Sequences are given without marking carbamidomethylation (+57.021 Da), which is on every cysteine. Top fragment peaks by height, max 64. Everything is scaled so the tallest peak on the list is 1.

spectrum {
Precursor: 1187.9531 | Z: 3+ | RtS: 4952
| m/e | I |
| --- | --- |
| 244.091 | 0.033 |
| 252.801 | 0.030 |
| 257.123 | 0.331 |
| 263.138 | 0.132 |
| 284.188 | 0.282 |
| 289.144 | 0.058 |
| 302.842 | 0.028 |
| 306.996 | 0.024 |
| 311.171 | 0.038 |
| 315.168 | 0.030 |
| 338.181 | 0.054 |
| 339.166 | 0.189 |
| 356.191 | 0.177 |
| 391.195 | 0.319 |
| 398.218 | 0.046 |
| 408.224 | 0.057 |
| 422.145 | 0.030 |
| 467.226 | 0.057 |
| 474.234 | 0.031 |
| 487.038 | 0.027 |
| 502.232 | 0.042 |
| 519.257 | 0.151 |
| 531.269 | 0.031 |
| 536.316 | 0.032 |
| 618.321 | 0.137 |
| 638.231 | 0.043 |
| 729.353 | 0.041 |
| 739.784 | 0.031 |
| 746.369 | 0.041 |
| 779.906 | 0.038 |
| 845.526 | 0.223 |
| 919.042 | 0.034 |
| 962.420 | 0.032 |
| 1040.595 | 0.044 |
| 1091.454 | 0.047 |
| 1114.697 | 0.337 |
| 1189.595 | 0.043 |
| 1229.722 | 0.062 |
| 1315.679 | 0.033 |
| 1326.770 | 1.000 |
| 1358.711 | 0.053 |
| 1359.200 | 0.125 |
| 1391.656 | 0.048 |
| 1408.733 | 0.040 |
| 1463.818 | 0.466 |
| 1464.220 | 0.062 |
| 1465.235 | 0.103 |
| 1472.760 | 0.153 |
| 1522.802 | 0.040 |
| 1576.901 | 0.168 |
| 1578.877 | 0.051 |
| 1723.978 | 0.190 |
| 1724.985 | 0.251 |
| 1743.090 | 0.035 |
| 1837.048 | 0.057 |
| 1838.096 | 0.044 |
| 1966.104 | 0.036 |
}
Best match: YVQQVQVSCFN[Deamidated]ELEIFIHPDGVIPVLTFLR (moderate)
Neutral mass: 3560.837 Da
Ion assignments: 257.12 (int QQ) | 263.14 (b2) | 356.19 (int VQQ) | 391.20 (b3) | 398.22 (int FIH) | 502.23 (b4-NH3) | 519.26 (b4) | 536.32 (y4) | 618.32 (b5) | 729.35 (b6-NH3) | 746.37 (b6) | 845.53 (y7) | 919.04 (y16++) | 1114.70 (y10) | 1229.72 (y11) | 1315.68 (y22++) | 1326.77 (y12) | 1359.20 (y23++) | 1408.73 (y24++) | 1463.82 (y13) | 1472.76 (y25++) | 1576.90 (y14) | 1723.98 (y15) | 1724.99 (y15 isotope) | 1837.05 (y16) | 1966.10 (y17)

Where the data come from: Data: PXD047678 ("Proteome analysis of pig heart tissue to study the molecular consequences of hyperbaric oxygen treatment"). Sample: Sus scrofa domesticus. Conditions of this sample: material: heart tissue (left ventricle); treatment: control (normobaric ventilation); extract: Triton X-100 insoluble pellet (myofilaments). The peptides result from digestion with trypsin. Fragment spectra were generated by HCD and measured on Q Exactive.